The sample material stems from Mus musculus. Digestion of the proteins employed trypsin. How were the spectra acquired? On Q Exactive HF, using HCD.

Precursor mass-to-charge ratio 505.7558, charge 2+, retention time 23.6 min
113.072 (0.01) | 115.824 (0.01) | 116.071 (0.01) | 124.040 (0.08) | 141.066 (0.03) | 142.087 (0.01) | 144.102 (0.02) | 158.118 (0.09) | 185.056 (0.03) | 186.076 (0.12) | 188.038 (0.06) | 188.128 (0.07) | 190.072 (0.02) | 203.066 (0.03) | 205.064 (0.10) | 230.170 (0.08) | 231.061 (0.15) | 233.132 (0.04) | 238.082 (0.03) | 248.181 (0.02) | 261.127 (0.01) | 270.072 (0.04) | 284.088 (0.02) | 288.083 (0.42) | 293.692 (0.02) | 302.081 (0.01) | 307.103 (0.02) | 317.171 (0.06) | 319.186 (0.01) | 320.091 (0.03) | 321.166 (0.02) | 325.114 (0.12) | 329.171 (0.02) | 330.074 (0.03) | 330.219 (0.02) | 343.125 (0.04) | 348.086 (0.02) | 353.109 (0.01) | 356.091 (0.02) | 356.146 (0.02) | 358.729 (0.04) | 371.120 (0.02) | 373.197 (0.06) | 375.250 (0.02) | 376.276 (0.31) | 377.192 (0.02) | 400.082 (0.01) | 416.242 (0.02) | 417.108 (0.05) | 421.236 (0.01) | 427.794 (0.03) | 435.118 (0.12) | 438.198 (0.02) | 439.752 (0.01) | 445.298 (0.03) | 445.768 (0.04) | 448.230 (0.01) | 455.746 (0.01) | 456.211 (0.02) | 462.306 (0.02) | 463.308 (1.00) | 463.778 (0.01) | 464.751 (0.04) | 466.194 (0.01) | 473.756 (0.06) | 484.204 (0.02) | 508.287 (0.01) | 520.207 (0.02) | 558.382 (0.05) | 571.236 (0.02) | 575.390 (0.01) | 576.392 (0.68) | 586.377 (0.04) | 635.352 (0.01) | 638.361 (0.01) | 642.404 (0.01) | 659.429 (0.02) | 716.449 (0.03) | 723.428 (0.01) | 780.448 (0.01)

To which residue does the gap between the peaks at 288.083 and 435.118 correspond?
Delta = 147.035; match: methionine (M) with oxidation (residue mass 147.035).

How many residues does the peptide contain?
Residues: 7.

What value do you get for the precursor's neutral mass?
1009.497 Da = 2 × (m/z − 1.00728).

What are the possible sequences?
DDGM[Oxidation]LSK[TMT6plex]
Chance of being right: 98%

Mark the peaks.
376.276 -> y(1) | 463.308 -> y(2) | 576.392 -> y(3) | 723.428 -> y(4) | 780.448 -> y(5) | 231.061 -> b(2) | 288.083 -> b(3) | 435.118 -> b(4) | 445.298 -> y(2)-H2O | 558.382 -> y(3)-H2O | 659.429 -> y(4)-CH4SO | 716.449 -> y(5)-CH4SO | 270.072 -> b(3)-H2O | 371.120 -> b(4)-CH4SO | 417.108 -> b(4)-H2O | 484.204 -> b(5)-CH4SO | 571.236 -> b(6)-CH4SO | 203.066 -> a(2) | 473.756 -> p-CH4SO 2+ | 205.064 -> int. GM[Oxidation] | 233.132 -> int. M[Oxidation]L-CO | 261.127 -> int. M[Oxidation]L | 320.091 -> int. DGM[Oxidation] | 230.170 -> tag ion

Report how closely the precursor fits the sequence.
Error in ppm: +1.7 (calculated m/z 505.7549).

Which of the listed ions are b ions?
b2, b3 and b4.

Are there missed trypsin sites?
It has none.

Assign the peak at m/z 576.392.
m/z 576.392 is identified as y(3), representing the last 3 residues (LSK), charge 1+.